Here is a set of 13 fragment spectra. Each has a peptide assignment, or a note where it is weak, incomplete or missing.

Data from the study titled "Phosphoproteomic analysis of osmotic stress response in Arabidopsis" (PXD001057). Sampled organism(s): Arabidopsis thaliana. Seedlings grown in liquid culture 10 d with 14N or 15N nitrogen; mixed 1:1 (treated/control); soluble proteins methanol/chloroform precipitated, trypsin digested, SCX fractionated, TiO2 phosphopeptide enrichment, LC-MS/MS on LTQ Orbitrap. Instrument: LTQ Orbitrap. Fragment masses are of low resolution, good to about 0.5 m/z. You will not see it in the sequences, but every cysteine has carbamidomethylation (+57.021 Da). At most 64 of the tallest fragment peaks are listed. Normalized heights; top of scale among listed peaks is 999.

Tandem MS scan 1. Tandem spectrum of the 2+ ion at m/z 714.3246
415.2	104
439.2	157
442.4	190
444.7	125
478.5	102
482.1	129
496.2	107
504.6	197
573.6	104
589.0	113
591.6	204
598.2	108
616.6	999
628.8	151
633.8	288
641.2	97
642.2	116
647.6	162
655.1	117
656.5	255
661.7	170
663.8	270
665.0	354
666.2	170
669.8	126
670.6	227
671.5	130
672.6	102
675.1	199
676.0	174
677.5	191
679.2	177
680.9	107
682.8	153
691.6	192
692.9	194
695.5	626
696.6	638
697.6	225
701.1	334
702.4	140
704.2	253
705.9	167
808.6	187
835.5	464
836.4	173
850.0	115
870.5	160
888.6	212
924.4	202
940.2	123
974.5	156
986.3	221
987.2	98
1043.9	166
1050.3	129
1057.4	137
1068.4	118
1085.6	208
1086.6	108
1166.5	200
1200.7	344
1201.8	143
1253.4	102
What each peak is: [(1085.6, "y9"), (1200.7, "y10 +D"), (442.4, "b4"), (696.6, "b6 +S[+79.9663]S"), (924.4, "b8 +VE"), (1166.5, "b10 +EI"), (888.6, "y8-H3PO4"), (665.0, "p-H3PO4^2"), (1086.6, "y9 13C"), (1201.8, "y10 13C")]
Proposed sequence: NLDVS[+79.9663]SVEEISR - 0.60; else NLDVSS[+79.9663]VEEISR - 0.35
Protein: Enhancer of mRNA-decapping protein 4 (VCS, Q9LTT8) | Observed mass: 1426.635 Da

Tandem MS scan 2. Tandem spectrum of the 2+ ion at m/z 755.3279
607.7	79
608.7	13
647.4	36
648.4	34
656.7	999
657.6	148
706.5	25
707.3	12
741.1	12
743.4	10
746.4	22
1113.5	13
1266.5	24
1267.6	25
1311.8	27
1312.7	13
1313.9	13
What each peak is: no assignments
Proposed sequence: none found
Observed mass: 1508.641 Da

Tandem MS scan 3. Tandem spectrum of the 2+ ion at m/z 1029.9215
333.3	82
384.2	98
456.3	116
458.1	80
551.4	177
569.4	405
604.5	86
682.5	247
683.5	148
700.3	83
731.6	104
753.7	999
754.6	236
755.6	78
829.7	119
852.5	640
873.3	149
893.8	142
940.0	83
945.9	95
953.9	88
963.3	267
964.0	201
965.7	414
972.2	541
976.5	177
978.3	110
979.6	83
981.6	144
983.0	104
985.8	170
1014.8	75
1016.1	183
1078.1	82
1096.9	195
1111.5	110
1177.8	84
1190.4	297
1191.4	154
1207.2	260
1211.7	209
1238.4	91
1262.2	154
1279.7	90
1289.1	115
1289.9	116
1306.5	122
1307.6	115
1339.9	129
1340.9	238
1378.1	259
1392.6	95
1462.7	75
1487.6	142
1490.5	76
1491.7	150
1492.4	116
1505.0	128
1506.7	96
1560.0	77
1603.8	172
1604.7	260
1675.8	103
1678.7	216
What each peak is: [(456.3, "y5"), (569.4, "y6 +L"), (682.5, "y7 +L"), (753.7, "y8 +A"), (852.5, "y9 +V"), (965.7, "y10 +L"), (1096.9, "y11 +M"), (1211.7, "y12 +D"), (1340.9, "y13 +E"), (1675.8, "y16 +GDY"), (972.2, "y18^2 +TS[+79.9663]"), (384.2, "b3 +DTS[+79.9663]"), (963.3, "b8"), (1306.5, "b11 +MLV"), (1490.5, "b13 +AL"), (1603.8, "b14 +L"), (551.4, "y6-H2O"), (873.3, "y17-H3PO4^2"), (458.1, "b5-H3PO4"), (1279.7, "b12-H3PO4"), (1392.6, "b13-H3PO4"), (1462.7, "a13"), (754.6, "y8 13C"), (1307.6, "b11 13C")]
Proposed sequence: DTS[+79.9663]GDYEDMLVALLGHGDA - 0.70; else DT[+79.9663]SGDYEDMLVALLGHGDA - 0.25
Protein: Annexin D2 (ANN2, Q9XEE2) | Observed mass: 2057.828 Da

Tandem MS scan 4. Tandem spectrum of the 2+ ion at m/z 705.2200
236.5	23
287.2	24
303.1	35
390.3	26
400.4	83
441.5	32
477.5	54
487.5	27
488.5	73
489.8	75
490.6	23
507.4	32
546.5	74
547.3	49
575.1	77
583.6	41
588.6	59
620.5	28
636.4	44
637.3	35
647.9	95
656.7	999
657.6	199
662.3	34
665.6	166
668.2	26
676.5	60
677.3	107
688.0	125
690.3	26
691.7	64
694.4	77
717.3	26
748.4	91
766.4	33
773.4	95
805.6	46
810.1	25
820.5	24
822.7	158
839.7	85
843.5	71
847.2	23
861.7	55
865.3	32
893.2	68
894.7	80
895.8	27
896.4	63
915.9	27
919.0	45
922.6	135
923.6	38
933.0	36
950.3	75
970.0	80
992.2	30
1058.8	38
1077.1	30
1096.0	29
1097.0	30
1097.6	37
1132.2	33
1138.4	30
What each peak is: no assignments
Proposed sequence: unknown
Observed mass: 1408.425 Da

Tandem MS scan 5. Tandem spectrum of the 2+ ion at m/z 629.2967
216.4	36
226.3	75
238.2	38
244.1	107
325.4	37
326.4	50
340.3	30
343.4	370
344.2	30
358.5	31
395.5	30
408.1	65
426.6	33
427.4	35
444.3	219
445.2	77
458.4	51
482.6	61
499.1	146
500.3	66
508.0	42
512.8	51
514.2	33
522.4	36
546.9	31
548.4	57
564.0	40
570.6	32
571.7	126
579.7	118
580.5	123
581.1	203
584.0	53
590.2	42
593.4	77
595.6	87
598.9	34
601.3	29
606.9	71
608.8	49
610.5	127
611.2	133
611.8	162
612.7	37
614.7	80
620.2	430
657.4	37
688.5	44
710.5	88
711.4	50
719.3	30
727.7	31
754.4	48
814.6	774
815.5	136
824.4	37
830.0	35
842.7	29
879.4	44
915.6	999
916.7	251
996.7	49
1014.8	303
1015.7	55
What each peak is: no assignments
Proposed sequence: unknown
Observed mass: 1256.579 Da

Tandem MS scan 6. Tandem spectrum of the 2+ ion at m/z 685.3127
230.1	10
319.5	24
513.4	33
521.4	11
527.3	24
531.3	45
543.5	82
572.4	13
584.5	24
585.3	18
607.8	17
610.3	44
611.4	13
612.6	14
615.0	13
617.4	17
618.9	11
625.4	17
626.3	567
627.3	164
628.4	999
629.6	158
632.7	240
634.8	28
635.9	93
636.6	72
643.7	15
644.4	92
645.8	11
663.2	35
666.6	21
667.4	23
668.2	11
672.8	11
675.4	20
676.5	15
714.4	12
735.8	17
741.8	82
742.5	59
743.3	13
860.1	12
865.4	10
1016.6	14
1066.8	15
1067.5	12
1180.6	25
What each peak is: [(319.5, "y3 +GSR"), (628.4, "y6 +PPD"), (635.9, "y11^2"), (742.5, "b6"), (513.4, "y5-H2O"), (610.3, "y6-H2O"), (543.5, "y10-H3PO4^2"), (644.4, "b6-H3PO4"), (741.8, "y7 or b7-H3PO4"), (743.3, "b6 13C")]
Proposed sequence: VSS[+79.9663]QFLPPDGSR - 0.75; else VS[+79.9663]SQFLPPDGSR - 0.20
Protein: Protein phosphatase 2C and cyclic nucleotide-binding/kinase domain-containing protein (At2g20050/At2g20040, Q9SL76) | Observed mass: 1368.611 Da

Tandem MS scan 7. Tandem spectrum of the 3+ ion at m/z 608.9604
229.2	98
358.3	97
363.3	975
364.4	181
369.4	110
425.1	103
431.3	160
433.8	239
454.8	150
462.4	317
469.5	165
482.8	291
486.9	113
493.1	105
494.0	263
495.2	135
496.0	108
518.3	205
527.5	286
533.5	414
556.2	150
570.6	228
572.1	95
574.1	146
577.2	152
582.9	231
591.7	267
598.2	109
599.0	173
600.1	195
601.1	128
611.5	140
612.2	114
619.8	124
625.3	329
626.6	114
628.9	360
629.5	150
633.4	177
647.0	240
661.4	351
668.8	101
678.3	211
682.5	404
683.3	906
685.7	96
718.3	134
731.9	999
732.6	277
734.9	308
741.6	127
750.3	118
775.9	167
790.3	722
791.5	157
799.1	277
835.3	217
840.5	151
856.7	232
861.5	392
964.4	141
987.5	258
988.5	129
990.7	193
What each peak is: [(363.3, "y3 +SEK"), (462.4, "y4 +V"), (533.5, "y5 +A"), (661.4, "y6 +Q"), (790.3, "y7 +E"), (861.5, "y8 +A"), (431.3, "y8^2"), (990.7, "y9 +E"), (625.3, "b5"), (964.4, "b8 +PLE"), (482.8, "b8^2"), (518.3, "b9^2 +A"), (582.9, "b10^2 +E"), (647.0, "b11^2 +Q"), (682.5, "b12^2 +A"), (731.9, "b13^2 +V"), (369.4, "b7-H3PO4^2"), (433.8, "b8-H3PO4^2"), (469.5, "b9-H3PO4^2"), (633.4, "b12-H3PO4^2"), (683.3, "b13-H3PO4^2"), (364.4, "y3 13C")]
Proposed sequence: S[+79.9663]KSLEPLEAEQAVSEK - 0.60; else SKS[+79.9663]LEPLEAEQAVSEK - 0.40
Observed mass: 1823.859 Da

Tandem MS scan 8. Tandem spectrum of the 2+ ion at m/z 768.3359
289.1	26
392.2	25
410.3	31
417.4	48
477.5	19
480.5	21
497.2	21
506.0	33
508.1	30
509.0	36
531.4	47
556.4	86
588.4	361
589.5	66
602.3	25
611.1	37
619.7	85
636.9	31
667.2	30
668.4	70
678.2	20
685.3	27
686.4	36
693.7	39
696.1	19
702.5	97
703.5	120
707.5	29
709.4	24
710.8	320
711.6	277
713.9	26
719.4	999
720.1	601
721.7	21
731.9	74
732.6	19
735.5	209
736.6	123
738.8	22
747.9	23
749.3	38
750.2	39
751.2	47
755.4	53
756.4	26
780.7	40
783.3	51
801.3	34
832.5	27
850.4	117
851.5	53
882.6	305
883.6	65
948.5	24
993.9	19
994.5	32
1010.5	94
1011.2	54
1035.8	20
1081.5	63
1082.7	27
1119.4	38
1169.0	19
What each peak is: [(417.4, "y3 +QNR"), (531.4, "y4 +N"), (588.4, "y5 +G"), (735.5, "y6 +F"), (882.6, "y7 +F"), (1010.5, "y8 +Q"), (801.3, "b7"), (948.5, "b8 +F"), (1119.4, "b10 +GN"), (619.7, "y11-H3PO4^2"), (556.4, "b6-H3PO4"), (703.5, "b7-H3PO4"), (783.3, "b7-H2O"), (850.4, "b8-H3PO4"), (719.4, "p-H3PO4^2"), (589.5, "y5 13C"), (736.6, "y6 13C"), (851.5, "b8-H3PO4 13C"), (883.6, "y7 13C")]
Proposed sequence: SIS[+79.9663]SAQFFGNQNR - 0.55; else S[+79.9663]ISSAQFFGNQNR - 0.25; else SISS[+79.9663]AQFFGNQNR - 0.15
Protein: Probable ADP-ribosylation factor GTPase-activating protein AGD9 (AGD9, Q9FIQ0) | Observed mass: 1534.657 Da

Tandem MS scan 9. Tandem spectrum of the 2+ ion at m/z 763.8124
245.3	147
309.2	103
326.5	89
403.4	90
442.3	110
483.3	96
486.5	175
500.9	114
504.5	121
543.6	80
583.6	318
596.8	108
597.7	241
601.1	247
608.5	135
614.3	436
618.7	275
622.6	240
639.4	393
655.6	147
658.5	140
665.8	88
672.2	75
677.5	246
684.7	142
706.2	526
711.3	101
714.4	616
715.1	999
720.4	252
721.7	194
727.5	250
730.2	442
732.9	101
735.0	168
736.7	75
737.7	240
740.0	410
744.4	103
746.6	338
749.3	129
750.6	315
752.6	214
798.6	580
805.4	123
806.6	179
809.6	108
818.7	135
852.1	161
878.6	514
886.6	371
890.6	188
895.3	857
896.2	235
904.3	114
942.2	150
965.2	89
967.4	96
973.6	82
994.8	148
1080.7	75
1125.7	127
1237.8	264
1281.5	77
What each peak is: no assignments
Proposed sequence: none found
Observed mass: 1525.610 Da

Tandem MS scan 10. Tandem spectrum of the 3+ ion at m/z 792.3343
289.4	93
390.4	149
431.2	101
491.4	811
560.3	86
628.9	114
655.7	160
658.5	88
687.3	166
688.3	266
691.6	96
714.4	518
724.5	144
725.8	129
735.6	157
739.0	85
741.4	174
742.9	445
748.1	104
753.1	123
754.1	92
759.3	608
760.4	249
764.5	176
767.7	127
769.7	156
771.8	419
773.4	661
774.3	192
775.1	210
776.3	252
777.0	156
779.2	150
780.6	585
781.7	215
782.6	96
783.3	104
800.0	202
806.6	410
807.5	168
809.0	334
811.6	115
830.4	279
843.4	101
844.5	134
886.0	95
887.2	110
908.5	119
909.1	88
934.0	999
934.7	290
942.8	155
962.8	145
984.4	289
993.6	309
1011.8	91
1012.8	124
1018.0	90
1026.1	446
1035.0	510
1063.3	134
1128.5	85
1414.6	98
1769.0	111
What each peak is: [(289.4, "y3 +GGR"), (390.4, "y4 +T"), (491.4, "y5 +T"), (691.6, "y7 +SI"), (806.6, "y8 +D"), (773.4, "y15^2"), (809.0, "y16^2 +A"), (844.5, "y17^2 +A"), (908.5, "y18^2 +Q"), (431.2, "b4"), (560.3, "b5 +E"), (688.3, "b6 +Q"), (759.3, "b7 +A"), (830.4, "b8 +A"), (942.8, "b18^2"), (993.6, "b19^2 +T"), (724.5, "y15-H3PO4^2"), (764.5, "y15-H2O^2"), (800.0, "y16-H2O^2"), (741.4, "b7-H2O"), (658.5, "b13-H3PO4^2"), (776.3, "b15-H2O^2"), (934.0, "b18-H2O^2"), (1035.0, "b20-H2O^2"), (984.4, "b10-H2O or b19-H2O^2"), (760.4, "b7 13C"), (807.5, "y8 13C")]
Proposed sequence: ITESEQAAGDS[+79.9663]DEGVDSITTGGR - 0.99
Elemental formula: C90H148N27O46P | Explained intensity: 54% | Cleavages seen: 10 of 22 | Protein: Protein CROWDED NUCLEI 3 (CRWN3, Q9CA42) | Observed mass: 2373.981 Da

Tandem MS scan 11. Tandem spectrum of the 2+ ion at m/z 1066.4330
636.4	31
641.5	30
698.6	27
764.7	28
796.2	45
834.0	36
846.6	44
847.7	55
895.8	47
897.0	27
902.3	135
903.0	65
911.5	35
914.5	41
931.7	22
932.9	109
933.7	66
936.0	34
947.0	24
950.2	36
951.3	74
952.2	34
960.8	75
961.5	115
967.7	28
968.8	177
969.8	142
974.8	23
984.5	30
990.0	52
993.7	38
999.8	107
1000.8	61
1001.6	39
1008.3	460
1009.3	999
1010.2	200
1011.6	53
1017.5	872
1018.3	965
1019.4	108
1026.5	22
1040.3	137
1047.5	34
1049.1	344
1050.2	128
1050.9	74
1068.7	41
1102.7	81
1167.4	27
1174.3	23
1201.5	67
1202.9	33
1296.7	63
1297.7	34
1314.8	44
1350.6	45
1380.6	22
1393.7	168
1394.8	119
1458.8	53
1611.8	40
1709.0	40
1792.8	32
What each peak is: [(636.4, "y6"), (931.7, "y8 +S[+79.9663]Q"), (1296.7, "y11 +EHV"), (1393.7, "y12 +P"), (1009.3, "y17^2"), (1102.7, "b9"), (1201.5, "b10 +V"), (846.6, "y15-H3PO4^2"), (641.5, "b6-H3PO4"), (1350.6, "b11-H2O"), (1017.5, "p-H3PO4^2"), (1297.7, "y11 13C"), (1394.8, "y12 13C")]
Proposed sequence: NVETNT[+79.9663]PEHVS[+79.9663]QTETSAK - 0.50; else NVET[+79.9663]NTPEHVS[+79.9663]QTETSAK - 0.30; else NVETNT[+79.9663]PEHVSQTETS[+79.9663]AK - 0.05
Protein: RAF-like serine/threonine-protein kinase 24 (RAF24, O64768) | Observed mass: 2130.851 Da

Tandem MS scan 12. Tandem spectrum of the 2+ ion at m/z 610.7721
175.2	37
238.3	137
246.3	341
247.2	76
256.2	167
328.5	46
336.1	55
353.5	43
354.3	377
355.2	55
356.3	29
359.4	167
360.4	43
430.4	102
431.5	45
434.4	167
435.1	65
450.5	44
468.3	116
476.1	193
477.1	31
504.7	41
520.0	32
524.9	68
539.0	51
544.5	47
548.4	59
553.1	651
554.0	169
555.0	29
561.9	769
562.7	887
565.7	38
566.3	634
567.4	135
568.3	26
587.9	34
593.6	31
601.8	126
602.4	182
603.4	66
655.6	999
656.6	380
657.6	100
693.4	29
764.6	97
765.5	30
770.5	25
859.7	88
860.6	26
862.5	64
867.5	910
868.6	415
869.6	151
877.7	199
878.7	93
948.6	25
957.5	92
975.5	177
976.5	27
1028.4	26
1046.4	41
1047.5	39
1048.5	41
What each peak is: [(175.2, "y1 +R"), (246.3, "y2 +A"), (359.4, "y3 +I"), (430.4, "y4 +A"), (655.6, "y6 +PQ"), (770.5, "y7 +D"), (867.5, "y8 +P"), (434.4, "y8^2"), (524.9, "y9^2 +T[+79.9663]"), (354.3, "b3 +N[+0.9840]GT[+79.9663]"), (566.3, "b5 +PD"), (862.5, "b8 +PQA"), (975.5, "b9 +I"), (1046.4, "b10 +A"), (476.1, "y9-H3PO4^2"), (256.2, "b3-H3PO4"), (468.3, "b5-H3PO4"), (693.4, "b7-H3PO4"), (764.6, "b8-H3PO4"), (957.5, "b9-H2O"), (948.6, "b10-H3PO4"), (561.9, "p-H3PO4^2"), (601.8, "p-H2O^2"), (355.2, "b3 13C"), (360.4, "y3 13C"), (567.4, "b5 13C"), (656.6, "y6 13C"), (765.5, "b8-H3PO4 13C"), (868.6, "y8 13C"), (976.5, "b9 13C")]
Proposed sequence: N[+0.9840]GT[+79.9663]PDPQAIAR - 0.99
Elemental formula: C47H78N15O21P | Explained intensity: 65% | Cleavages seen: 8 of 10 | Observed mass: 1219.530 Da

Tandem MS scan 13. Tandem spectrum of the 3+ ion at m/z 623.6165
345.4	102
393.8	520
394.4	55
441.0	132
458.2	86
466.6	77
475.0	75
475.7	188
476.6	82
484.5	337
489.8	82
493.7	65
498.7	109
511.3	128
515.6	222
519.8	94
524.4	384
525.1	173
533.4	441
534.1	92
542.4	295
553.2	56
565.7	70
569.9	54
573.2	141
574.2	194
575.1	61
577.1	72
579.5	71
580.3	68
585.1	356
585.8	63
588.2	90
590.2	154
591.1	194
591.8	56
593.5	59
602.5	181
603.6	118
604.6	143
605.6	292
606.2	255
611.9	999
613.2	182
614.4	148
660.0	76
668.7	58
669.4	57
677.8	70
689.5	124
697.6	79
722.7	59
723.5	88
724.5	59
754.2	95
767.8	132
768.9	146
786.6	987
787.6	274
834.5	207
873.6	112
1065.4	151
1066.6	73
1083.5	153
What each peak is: [(345.4, "y3 +GIR"), (515.6, "y5 +GI"), (602.5, "y6 +S"), (689.5, "y7 +S"), (786.6, "y8 +P"), (393.8, "y8^2"), (873.6, "y9 +S"), (834.5, "y15^2"), (498.7, "b8^2"), (1083.5, "b9 +S"), (542.4, "b9^2"), (524.4, "y15-H3PO4^3"), (489.8, "b8-H2O^2"), (493.7, "b9-H3PO4^2"), (533.4, "b9-H2O^2"), (787.6, "y8 13C")]
Proposed sequence: NSS[+79.9663]FQHNTSPSSGIGIR - 0.75; else NS[+79.9663]SFQHNTSPSSGIGIR - 0.20
Observed mass: 1867.828 Da